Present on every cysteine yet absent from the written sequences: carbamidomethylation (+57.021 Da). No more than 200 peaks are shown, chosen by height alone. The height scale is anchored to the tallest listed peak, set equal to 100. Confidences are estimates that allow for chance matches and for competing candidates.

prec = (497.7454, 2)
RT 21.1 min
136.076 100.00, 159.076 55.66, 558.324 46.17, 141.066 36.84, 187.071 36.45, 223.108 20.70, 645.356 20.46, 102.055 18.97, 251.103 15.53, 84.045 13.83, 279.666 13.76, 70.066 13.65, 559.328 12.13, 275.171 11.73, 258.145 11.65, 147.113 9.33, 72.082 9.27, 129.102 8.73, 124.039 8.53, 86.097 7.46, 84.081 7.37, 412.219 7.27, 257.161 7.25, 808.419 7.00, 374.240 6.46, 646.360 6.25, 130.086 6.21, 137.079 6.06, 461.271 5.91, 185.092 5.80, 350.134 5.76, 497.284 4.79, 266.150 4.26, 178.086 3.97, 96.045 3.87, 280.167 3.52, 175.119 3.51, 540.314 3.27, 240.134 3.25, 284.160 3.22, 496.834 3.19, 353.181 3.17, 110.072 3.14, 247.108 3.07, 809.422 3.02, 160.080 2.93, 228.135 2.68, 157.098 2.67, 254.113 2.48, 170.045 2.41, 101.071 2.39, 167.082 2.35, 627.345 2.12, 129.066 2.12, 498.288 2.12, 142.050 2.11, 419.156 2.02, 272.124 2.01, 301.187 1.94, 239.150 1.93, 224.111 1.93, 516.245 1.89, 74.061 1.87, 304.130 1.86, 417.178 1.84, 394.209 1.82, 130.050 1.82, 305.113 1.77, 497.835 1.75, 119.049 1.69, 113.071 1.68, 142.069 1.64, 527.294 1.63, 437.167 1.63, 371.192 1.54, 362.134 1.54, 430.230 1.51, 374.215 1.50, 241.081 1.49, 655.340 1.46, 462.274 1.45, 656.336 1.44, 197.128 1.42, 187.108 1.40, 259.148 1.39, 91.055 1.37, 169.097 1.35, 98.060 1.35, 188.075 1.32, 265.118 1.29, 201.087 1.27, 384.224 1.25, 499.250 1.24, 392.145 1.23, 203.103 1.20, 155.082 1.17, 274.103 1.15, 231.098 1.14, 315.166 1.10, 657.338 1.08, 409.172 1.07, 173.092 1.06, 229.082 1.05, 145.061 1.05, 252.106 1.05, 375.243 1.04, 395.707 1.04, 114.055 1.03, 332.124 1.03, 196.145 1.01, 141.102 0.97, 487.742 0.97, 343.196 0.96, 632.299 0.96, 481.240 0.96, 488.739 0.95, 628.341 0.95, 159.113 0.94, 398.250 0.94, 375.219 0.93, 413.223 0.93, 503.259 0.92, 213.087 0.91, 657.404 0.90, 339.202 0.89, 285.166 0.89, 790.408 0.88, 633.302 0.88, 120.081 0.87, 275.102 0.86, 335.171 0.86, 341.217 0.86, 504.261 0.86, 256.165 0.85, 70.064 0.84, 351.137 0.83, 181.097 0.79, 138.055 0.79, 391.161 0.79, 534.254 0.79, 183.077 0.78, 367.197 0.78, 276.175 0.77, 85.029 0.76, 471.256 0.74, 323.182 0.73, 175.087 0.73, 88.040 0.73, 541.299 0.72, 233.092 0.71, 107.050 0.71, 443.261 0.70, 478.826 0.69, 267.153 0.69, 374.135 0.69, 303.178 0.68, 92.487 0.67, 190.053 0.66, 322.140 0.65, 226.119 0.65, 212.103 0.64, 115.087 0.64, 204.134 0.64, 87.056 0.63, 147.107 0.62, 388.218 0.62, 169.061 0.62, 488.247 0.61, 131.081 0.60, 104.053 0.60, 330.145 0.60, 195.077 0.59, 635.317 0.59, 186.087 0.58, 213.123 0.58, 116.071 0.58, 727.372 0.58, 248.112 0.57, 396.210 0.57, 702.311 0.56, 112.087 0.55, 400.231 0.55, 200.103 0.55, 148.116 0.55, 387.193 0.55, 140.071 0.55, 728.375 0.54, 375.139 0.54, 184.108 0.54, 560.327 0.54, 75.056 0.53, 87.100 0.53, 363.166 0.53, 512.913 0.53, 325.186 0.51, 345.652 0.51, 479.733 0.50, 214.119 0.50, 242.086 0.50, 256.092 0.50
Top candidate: GEYSPSVQK 0.99
PTMs: none | Mass error: -0.5 ppm | Source protein: Uricase (uox, A0A671YRD6) | Protein positions: 224-232 | Measured neutral mass: 993.476 Da
Matched peaks: 70.066 is immonium P; 72.082 is immonium V; 84.045 is immonium E-H2O; 84.081 is immonium K-NH3; 101.071 is immonium Q; 102.055 is immonium E; 129.102 is y1-H2O; 130.086 is y1-NH3; 136.076 is immonium Y; 137.079 is immonium Y isotope; 147.113 is y1; 148.116 is y1 isotope; 157.098 is internal SP-CO; 159.076 is a2; 159.113 is internal SV-CO; 160.080 is a2 isotope; 167.082 is internal SP-H2O; 169.061 is b2-H2O; 169.097 is internal SV-H2O; 185.092 is internal SP; 187.071 is b2; 187.108 is internal SV; 188.075 is b2 isotope; 223.108 is internal YS-CO; 224.111 is internal YS-CO isotope; 228.135 is internal VQ; 233.092 is internal YS-H2O; 251.103 is internal YS; 252.106 is internal YS isotope; 254.113 is internal SPS-H2O; 257.161 is y2-H2O; 258.145 is y2-NH3; 259.148 is y2-NH3 isotope; 266.150 is internal PSV-H2O; 267.153 is internal PSV-H2O isotope; 272.124 is internal SPS; 275.171 is y2; 276.175 is y2 isotope; 279.666 is y5++; 280.167 is y5++ isotope; 284.160 is internal PSV; 285.166 is internal PSV isotope; 315.166 is internal SVQ; 322.140 is a3; 323.182 is y6++; 332.124 is b3-H2O; 350.134 is b3; 351.137 is b3 isotope; 371.192 is internal SPSV; 374.240 is y3; 375.243 is y3 isotope; 395.707 is y7-H2O++; 396.210 is y7-H2O++ isotope; 409.172 is a4; 412.219 is internal PSVQ; 413.223 is internal PSVQ isotope; 419.156 is b4-H2O; 437.167 is b4; 443.261 is y4-H2O; 461.271 is y4; 462.274 is y4 isotope; 488.739 is prec-H2O++; 540.314 is y5-H2O; 541.299 is y5-NH3; 558.324 is y5; 559.328 is y5 isotope; 560.327 is y5 2nd isotope; 627.345 is y6-H2O; 645.356 is y6; 646.360 is y6 isotope; 702.311 is b7-H2O; 790.408 is y7-H2O; 808.419 is y7; 809.422 is y7 isotope

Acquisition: Sample species: Sparus aurata. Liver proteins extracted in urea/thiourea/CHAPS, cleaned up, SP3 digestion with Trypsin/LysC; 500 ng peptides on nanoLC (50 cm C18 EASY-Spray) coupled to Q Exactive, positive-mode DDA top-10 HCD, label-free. The sample: material: liver; trial: hypoxia; time: 48 h. Digest: trypsin. The instrument in this experiment was Q Exactive.